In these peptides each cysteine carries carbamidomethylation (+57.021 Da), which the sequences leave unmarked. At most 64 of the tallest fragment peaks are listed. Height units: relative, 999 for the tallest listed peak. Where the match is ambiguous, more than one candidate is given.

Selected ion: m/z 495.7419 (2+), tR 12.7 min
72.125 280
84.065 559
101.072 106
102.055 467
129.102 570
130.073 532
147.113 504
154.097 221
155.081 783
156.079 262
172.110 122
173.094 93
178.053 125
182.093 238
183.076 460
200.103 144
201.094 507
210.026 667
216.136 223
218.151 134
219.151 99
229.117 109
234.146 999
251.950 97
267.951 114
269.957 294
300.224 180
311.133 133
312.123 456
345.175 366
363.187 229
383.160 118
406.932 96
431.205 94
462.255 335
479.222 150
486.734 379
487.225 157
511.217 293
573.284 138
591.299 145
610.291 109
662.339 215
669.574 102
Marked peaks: 101.072 a1; 102.055 immonium E; 129.102 y1-H2O; 147.113 y1; 172.110 a2; 182.093 b2-H2O; 183.076 b2-NH3; 200.103 b2; 216.136 y2-H2O; 229.117 int. EV; 234.146 y2; 311.133 b3-H2O; 312.123 b3-NH3; 345.175 y3-H2O; 363.187 y3; 383.160 b4-NH3; 462.255 y4; 486.734 precursor-H2O^2; 487.225 precursor-NH3^2; 511.217 b5-H2O; 573.284 y5-H2O; 591.299 y5; 610.291 b6-H2O; 662.339 y6
Best candidate: QAEAEVESK
Conf.: secure, 99%
Modifications: none
Elemental formula: C40H67N11O18
Bond coverage: 7 of 8
Protein: Choline binding protein A (cbpA, A0A0H2US50)
Residues: 247-255
Observed mass: 989.469 Da
Stretches of unproven order: Q1-A2

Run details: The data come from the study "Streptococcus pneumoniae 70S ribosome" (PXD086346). Derived from Streptococcus pneumoniae TIGR4. Digestion protease: trypsin. Run on Q Exactive HF.